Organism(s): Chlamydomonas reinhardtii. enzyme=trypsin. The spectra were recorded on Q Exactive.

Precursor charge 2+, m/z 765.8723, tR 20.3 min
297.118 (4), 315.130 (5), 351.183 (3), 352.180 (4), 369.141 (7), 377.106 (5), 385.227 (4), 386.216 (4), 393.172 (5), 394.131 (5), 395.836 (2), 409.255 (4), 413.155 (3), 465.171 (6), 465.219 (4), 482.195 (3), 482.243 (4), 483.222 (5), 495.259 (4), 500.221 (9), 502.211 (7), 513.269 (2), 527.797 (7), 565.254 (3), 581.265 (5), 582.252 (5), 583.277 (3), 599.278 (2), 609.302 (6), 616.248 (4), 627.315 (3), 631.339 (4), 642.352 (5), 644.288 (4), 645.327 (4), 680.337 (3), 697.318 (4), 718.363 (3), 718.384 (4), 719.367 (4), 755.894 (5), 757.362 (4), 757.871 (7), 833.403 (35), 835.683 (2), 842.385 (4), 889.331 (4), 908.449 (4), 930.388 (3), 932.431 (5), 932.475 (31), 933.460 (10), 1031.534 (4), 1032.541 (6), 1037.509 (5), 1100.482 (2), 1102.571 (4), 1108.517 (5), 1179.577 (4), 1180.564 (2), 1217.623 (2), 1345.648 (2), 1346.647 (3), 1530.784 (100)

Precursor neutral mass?
From (m/z − 1.00728) × 2 we get 1529.730 Da.

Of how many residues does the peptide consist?
It has 17 residues.

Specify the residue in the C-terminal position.
Residue: lysine (K).

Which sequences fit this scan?
GQGADAVVDSEAAAAAK, very strong

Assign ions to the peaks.
- 297.118: b4-NH3
- 315.130: int. GADA
- 482.195: b6-H2O
- 581.265: b7-H2O
- 582.252: b7-NH3
- 599.278: b7
- 609.302: y13++
- 631.339: y7
- 680.337: b8-H2O
- 718.363: y8
- 757.362: prec-NH3++
- 833.403: y9
- 932.475: y10
- 1031.534: y11
- 1100.482: b12
- 1102.571: y12
- 1345.648: y15
- 1346.647: y15 isotope